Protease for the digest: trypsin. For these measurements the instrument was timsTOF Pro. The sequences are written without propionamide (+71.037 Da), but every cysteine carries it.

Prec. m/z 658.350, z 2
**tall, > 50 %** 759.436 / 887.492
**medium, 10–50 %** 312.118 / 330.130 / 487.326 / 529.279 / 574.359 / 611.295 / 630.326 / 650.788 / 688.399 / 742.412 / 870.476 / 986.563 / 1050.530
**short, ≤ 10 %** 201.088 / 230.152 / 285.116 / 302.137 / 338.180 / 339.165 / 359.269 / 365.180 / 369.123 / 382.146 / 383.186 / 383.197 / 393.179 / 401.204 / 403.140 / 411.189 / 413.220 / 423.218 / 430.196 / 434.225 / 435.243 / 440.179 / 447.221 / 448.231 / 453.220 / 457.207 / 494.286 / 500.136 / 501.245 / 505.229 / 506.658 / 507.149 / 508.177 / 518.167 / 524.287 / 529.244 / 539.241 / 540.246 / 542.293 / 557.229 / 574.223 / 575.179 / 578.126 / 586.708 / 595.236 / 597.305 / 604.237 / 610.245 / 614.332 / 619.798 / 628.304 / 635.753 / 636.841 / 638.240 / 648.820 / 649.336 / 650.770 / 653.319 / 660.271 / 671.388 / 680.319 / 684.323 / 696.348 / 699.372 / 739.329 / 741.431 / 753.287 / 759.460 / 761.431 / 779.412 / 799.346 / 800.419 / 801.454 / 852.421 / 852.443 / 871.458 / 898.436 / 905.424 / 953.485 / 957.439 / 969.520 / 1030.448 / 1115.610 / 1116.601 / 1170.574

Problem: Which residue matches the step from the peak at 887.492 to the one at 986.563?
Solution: The spacing comes out at 99.071. That corresponds to valine (V), residue mass 99.068.

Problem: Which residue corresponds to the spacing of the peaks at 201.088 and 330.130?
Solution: The interval measures 129.042 and matches glutamate (E), residue mass 129.043.

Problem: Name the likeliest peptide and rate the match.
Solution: AEEVQAWAQRK
Confidence: 99%
Runners-up: -

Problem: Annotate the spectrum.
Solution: 887.492 -> y7 | 759.436 -> y6 | 688.399 -> y5 | 870.476 -> y7-NH3 | 986.563 -> y8 | 742.412 -> y6-NH3 | 330.130 -> b3 | 312.118 -> b3-H2O | 411.189 -> b4-H2O | 542.293 -> WAQR internal | 628.304 -> b6 | 540.246 -> b5-NH3 | 649.336 -> precursor-H2O++ | 539.241 -> b5-H2O | 302.137 -> a3 | 1115.610 -> y9 | 969.520 -> y8-NH3 | 201.088 -> b2

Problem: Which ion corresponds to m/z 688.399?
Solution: m/z 688.399 is y5: the last 5 residues (WAQRK), charge 1+.